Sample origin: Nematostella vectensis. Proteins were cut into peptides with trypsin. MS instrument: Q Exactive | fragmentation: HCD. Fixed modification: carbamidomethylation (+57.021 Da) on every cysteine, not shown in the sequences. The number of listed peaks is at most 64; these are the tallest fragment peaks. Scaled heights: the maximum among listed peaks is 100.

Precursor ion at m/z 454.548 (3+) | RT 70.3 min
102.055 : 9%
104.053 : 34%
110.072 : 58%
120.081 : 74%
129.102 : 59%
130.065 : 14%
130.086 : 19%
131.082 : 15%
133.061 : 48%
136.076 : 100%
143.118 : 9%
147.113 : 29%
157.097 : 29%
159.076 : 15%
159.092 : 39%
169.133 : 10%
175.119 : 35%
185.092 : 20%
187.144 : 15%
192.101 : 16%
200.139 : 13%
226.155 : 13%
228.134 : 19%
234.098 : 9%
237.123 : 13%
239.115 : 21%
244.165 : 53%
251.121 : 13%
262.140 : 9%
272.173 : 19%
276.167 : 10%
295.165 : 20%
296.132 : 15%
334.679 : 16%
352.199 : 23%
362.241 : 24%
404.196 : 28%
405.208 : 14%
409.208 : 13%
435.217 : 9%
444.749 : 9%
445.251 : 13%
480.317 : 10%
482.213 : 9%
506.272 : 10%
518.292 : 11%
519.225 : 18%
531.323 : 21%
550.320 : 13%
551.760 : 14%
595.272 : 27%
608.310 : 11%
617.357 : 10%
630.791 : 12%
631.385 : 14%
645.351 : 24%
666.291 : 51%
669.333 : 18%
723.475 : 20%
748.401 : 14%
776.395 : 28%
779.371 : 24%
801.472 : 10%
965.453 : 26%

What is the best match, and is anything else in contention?
TGTHWIFDCPK
ID confidence: secure, 99%

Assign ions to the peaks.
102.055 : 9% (unknown)
104.053 : 34% (unknown)
110.072 : 58% (imm H)
120.081 : 74% (imm F)
129.102 : 59% (y(1)-H2O)
130.065 : 14% (unknown)
130.086 : 19% (y(1)-NH3)
131.082 : 15% (a(2))
133.061 : 48% (unknown)
136.076 : 100% (unknown)
143.118 : 9% (unknown)
147.113 : 29% (y(1))
157.097 : 29% (unknown)
159.076 : 15% (b(2))
159.092 : 39% (imm W)
169.133 : 10% (unknown)
175.119 : 35% (unknown)
185.092 : 20% (unknown)
187.144 : 15% (unknown)
192.101 : 16% (unknown)
200.139 : 13% (unknown)
226.155 : 13% (y(2)-H2O)
228.134 : 19% (unknown)
234.098 : 9% (unknown)
237.123 : 13% (unknown)
239.115 : 21% (unknown)
244.165 : 53% (y(2))
251.121 : 13% (unknown)
262.140 : 9% (unknown)
272.173 : 19% (unknown)
276.167 : 10% (unknown)
295.165 : 20% (unknown)
296.132 : 15% (unknown)
334.679 : 16% (unknown)
352.199 : 23% (unknown)
362.241 : 24% (unknown)
404.196 : 28% (y(3))
405.208 : 14% (unknown)
409.208 : 13% (unknown)
435.217 : 9% (unknown)
444.749 : 9% (unknown)
445.251 : 13% (unknown)
480.317 : 10% (unknown)
482.213 : 9% (int GTHW)
506.272 : 10% (unknown)
518.292 : 11% (unknown)
519.225 : 18% (y(4))
531.323 : 21% (unknown)
550.320 : 13% (unknown)
551.760 : 14% (y(8)++)
595.272 : 27% (unknown)
608.310 : 11% (unknown)
617.357 : 10% (unknown)
630.791 : 12% (y(10)++)
631.385 : 14% (unknown)
645.351 : 24% (unknown)
666.291 : 51% (y(5))
669.333 : 18% (unknown)
723.475 : 20% (unknown)
748.401 : 14% (unknown)
776.395 : 28% (unknown)
779.371 : 24% (y(6))
801.472 : 10% (unknown)
965.453 : 26% (y(7))
Likely interfering peptide: THLPGYVADFDK [z=3] - 239.115 [b(2)] | 262.140 [y(2)] | 352.199 [b(3)] | 409.208 [y(3)] | 506.272 [b(5)] | 595.272 [y(5)] | 669.333 [b(6)]